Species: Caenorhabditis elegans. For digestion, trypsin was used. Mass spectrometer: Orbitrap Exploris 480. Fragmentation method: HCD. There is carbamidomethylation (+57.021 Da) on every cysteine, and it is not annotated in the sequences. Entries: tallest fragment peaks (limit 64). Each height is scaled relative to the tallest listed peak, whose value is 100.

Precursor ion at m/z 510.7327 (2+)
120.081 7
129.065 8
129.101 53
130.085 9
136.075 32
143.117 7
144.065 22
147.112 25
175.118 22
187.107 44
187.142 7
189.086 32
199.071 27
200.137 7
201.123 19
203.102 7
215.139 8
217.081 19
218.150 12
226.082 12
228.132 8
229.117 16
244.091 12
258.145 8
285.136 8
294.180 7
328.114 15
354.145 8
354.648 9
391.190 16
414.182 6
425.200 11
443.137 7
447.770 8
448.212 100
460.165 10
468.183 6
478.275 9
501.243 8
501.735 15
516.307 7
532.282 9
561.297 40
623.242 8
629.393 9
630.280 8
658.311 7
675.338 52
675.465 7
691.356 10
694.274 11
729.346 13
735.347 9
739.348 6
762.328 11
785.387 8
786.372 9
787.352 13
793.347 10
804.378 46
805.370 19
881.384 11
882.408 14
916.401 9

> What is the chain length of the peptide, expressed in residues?
The peptide is 9 residues long.

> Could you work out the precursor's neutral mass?
Evaluating 2 × (m/z − 1.00728) gives 1019.451 Da.

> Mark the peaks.
175.12 [y1]; 391.19 [y3]; 448.21 [y4]; 561.30 [y5]; 675.34 [y6]; 804.38 [y7]; 217.08 [b2]; 460.17 [b4]; 658.31 [y6-NH3]; 786.37 [y7-H2O]; 787.35 [y7-NH3]; 199.07 [b2-H2O]; 328.11 [b3-H2O]; 443.14 [b4-NH3]; 189.09 [a2]; 200.14 [int(NI-CO)]; 226.08 [int(EN-H2O)]; 228.13 [int(NI)]; 244.09 [int(EN)]; 258.15 [int(IGS)]

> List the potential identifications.
DTENIGSER [almost certain]

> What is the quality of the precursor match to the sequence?
Error in ppm: -1.1 (calculated m/z 510.7333).

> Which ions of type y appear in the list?
y1, y3, y4, y5, y6 and y7.

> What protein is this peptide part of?
Spectrin beta chain (unc-70, E0AHA7), residues 1805 to 1813.